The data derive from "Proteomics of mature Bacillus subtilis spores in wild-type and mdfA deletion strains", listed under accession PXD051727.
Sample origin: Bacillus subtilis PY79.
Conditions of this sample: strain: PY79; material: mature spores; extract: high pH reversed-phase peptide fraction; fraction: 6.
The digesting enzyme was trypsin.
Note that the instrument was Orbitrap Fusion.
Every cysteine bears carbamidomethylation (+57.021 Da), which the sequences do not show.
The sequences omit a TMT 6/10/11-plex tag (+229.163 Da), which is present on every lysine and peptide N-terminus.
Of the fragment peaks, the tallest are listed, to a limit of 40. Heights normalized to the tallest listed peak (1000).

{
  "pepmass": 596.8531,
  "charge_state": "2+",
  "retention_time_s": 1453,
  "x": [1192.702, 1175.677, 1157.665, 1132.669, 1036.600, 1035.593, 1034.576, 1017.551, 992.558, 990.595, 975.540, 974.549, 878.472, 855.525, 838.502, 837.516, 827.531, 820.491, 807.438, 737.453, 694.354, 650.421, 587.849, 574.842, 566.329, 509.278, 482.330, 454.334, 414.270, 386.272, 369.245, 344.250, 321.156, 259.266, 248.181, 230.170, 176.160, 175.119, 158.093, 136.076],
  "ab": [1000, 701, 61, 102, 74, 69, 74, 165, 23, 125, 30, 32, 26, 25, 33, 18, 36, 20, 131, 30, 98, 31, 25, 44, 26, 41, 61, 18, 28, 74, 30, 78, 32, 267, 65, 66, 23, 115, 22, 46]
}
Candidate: RLPASTYR [99%]
Mods: only the fixed ones
Calculated monoisotopic mass: 1191.6927 Da
Mass error: -0.9 ppm
Explained intensity: 46%
Bond coverage: 4 of 7
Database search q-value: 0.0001
Protein: DNA gyrase subunit A (gyrA, P05653)
Species: Bacillus subtilis
Neutral mass: 1191.692 Da
Residues whose order the peaks leave open: P3-T6
Fragment annotation:
175.119  y_1 +R
694.354  y_6
807.438  y_7 +L
386.272  b_1 +R
855.525  b_6
158.093  y_1-NH3
321.156  y_2-NH3
482.330  b_2-NH3
650.421  b_4-NH3
737.453  b_5-NH3
837.516  b_6-H2O
838.502  b_6-NH3
827.531  a_6
587.849  precursor-H2O++
1192.702  precursor
136.076  Y immonium
230.170  intact tag